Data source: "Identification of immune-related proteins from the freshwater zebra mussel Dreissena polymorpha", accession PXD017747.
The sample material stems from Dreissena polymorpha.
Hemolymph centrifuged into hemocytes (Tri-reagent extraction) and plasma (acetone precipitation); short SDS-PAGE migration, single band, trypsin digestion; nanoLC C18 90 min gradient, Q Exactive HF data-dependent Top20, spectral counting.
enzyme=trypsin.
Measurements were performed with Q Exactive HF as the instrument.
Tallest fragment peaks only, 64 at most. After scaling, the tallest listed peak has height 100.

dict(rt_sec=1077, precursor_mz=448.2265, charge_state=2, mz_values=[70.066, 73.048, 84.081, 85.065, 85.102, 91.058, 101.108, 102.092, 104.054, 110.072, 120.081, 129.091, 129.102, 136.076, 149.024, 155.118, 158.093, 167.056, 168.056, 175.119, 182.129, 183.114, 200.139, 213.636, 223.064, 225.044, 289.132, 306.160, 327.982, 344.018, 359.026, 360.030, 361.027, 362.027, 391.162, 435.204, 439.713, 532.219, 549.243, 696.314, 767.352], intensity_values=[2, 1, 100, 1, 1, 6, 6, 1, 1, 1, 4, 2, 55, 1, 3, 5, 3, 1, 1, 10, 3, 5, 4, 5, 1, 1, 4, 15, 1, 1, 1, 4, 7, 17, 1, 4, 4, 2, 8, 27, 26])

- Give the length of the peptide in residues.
  Residues: 7.

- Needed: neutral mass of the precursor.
  With 1.00728 as the proton mass, (m/z − 1.00728) × 2 = 894.438 Da.

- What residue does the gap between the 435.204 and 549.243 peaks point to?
  The interval measures 114.039 and matches asparagine (N), residue mass 114.043.

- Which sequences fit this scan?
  {"KAFNEMR": "secure, 99%"}

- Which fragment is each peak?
  84.081  immonium K-NH3
101.108  a1
104.054  immonium M
120.081  immonium F
158.093  y1-NH3
175.119  y1
182.129  b2-H2O
183.114  b2-NH3
200.139  b2
289.132  y2-NH3
306.160  y2
391.162  internal-FNE
435.204  y3
439.713  precursor-NH3²⁺
532.219  y4-NH3
549.243  y4
696.314  y5
767.352  y6

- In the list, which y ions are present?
  y1, y2, y3, y4, y5 and y6.

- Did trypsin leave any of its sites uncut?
  Number missed: 1, directly after K1.